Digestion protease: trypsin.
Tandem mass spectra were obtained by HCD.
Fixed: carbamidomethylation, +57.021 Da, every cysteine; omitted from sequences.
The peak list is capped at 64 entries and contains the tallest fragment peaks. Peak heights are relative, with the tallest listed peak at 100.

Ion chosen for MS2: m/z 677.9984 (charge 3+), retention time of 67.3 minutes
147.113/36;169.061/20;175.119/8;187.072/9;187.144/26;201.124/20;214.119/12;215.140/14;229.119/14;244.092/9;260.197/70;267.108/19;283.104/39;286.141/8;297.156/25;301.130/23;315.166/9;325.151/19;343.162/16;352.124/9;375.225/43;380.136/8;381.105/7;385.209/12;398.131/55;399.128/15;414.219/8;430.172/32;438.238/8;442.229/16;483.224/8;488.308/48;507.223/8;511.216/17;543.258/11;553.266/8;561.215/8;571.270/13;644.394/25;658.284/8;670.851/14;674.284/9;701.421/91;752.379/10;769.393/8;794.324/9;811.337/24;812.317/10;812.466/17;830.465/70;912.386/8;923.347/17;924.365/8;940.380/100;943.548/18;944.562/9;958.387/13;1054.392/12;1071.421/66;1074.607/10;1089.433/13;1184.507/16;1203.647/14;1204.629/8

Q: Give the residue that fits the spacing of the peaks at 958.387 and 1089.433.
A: The interval measures 131.046 and matches methionine (M), residue mass 131.040.

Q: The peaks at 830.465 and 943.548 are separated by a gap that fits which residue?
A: For a gap of 113.083, the match is leucine or isoleucine (L/I), with residue mass 113.084.

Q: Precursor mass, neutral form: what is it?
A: M = (m/z − 1.00728) × 3 = 2030.973 Da.

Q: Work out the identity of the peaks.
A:
940.380  b8-H2O
701.421  y7
260.197  y2
830.465  y8
1071.421  b9-H2O
398.131  b4-H2O
488.308  y4
375.225  y3
283.104  b3-H2O
147.113  y1
430.172  YHE internal
644.394  y6
811.337  b7-H2O
301.130  YH internal
169.061  b2-H2O
201.124  DL-CO internal
267.108  HE internal
943.548  y9
511.216  b5-H2O
343.162  NDL internal
1184.507  b10-H2O
670.851  y12²⁺
229.119  DL internal
958.387  b8
1089.433  b9
214.119  GGV internal
385.209  GVID internal
543.258  LYHE internal
812.317  b7-NH3
752.379  y13²⁺
244.092  EGG internal
674.284  b6-H2O
187.072  b2
561.215  YHEM internal

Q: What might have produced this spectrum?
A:
  EGNDLYHEMIEGGVIDLK [high, 99%]

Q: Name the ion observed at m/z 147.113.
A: For m/z 147.113, the assignment is y1: the last residue (K), charge 1+.